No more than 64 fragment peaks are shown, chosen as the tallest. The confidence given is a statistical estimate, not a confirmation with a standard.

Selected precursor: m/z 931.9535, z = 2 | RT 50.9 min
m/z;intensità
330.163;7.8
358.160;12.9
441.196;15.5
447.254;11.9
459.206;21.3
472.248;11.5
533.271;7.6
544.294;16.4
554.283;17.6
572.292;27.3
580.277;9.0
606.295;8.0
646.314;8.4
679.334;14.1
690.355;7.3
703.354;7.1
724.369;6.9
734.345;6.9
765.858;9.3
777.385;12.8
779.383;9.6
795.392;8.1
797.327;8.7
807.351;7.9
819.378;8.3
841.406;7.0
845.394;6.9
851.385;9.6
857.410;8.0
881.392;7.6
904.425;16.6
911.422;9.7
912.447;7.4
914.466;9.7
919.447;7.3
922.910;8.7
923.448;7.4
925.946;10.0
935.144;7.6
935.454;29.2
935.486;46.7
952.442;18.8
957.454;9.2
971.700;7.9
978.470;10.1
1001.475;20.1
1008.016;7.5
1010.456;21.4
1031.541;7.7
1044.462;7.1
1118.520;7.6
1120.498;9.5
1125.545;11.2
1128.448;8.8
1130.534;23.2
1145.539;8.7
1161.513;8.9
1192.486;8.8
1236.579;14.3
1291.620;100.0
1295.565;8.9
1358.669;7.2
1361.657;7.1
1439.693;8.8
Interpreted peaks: 330.163 (b3) | 358.160 (LDE internal) | 441.196 (b4-H2O) | 459.206 (b4) | 544.294 (a5) | 554.283 (b5-H2O) | 572.292 (b5) | 580.277 (y6) | 646.314 (y13^2) | 679.334 (y7) | 881.392 (y9) | 923.448 (precursor-NH3^2) | 952.442 (y10) | 1291.620 (y13)
Candidate: TLDELPLEADSVSAGMSK
Confidence: 0.90
Modifications: none
Monoisotopic mass: 1861.8979 Da
Error: -2.9 ppm
Bonds covered: 7 of 17

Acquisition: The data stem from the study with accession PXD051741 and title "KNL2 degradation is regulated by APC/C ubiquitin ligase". The material is from Arabidopsis thaliana. Conditions of this sample: extract: IgG bead affinity purification, in-gel tryptic digest. For digestion, trypsin was used. Instrument = maXis.